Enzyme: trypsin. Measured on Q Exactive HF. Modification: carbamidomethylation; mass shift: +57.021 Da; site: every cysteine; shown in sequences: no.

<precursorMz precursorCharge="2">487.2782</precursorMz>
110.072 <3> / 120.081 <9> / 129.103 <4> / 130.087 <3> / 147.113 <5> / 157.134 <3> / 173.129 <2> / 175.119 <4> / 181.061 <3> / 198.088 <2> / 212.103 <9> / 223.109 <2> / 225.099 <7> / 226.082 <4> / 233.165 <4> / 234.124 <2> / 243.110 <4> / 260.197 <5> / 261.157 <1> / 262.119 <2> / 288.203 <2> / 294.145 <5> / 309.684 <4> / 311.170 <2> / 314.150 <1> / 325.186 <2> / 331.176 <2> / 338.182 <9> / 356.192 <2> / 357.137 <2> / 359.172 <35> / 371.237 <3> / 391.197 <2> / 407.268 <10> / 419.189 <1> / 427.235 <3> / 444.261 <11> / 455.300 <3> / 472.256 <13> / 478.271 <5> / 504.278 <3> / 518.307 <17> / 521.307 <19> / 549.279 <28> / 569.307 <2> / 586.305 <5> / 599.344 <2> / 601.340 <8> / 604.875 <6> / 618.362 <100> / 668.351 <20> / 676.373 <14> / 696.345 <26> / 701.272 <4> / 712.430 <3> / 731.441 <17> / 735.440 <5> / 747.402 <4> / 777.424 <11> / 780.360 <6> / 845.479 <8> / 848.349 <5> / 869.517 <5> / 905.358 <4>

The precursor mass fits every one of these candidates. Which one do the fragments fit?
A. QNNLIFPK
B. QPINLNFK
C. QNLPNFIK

Final answer: C, QNLPNFIK.

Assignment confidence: secure
Fragment annotation:
ion	m/z
imm. F	120.081
y1-H2O	129.103
y1-NH3	130.087
y1	147.113
internal PN	212.103
b2-H2O	225.099
b2-NH3	226.082
internal NF-CO	234.124
b2	243.110
y2	260.197
y4²⁺	261.157
internal NF	262.119
y5²⁺	309.684
internal NLP	325.186
b3-H2O	338.182
b3	356.192
internal PNF	359.172
y3	407.268
internal LPNF	472.256
p-H2O²⁺	478.271
y4-NH3	504.278
y4	521.307
b5-H2O	549.279
y5-NH3	601.340
y5	618.362
b6-H2O	696.345
y6	731.441
y7	845.479